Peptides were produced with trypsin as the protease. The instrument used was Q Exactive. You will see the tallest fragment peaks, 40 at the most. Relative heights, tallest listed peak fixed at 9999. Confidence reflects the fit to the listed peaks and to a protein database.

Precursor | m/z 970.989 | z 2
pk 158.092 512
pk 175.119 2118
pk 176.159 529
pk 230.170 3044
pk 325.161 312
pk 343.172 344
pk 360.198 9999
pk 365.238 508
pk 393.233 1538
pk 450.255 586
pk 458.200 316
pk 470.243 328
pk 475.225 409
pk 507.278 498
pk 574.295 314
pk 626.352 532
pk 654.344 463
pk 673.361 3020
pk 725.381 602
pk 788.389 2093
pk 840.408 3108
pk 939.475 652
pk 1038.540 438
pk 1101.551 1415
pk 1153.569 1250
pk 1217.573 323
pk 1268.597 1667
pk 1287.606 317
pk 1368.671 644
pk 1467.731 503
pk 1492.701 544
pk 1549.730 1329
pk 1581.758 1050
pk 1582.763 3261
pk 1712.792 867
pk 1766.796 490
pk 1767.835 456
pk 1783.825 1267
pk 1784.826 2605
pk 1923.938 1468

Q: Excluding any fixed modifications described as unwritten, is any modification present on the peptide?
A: Yes, list a TMT 6/10/11-plex tag on the N-terminus.

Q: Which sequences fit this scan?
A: [TMT6plex]-YGGFADVVDDVVDGQR, probability 90%

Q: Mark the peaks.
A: y1 = 175.119 | y3 = 360.198 | y4 = 475.225 | y5 = 574.295 | y6 = 673.361 | y7 = 788.389 | y10 = 1101.551 | y12 = 1287.606 | b1 = 393.233 | b2 = 450.255 | b3 = 507.278 | b4 = 654.344 | b5 = 725.381 | b6 = 840.408 | b7 = 939.475 | b8 = 1038.540 | b9 = 1153.569 | b10 = 1268.597 | b13 = 1581.758 | y1-17 = 158.092 | y3-17 = 343.172 | y4-17 = 458.200 | a1 = 365.238 | a4 = 626.352 | tag ion = 230.170

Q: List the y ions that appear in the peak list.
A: y1, y3, y4, y5, y6, y7, y10 and y12.

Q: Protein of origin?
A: Uncharacterized protein (NEMVEDRAFT_v1g238768, A7RJJ8), residues 174 to 189.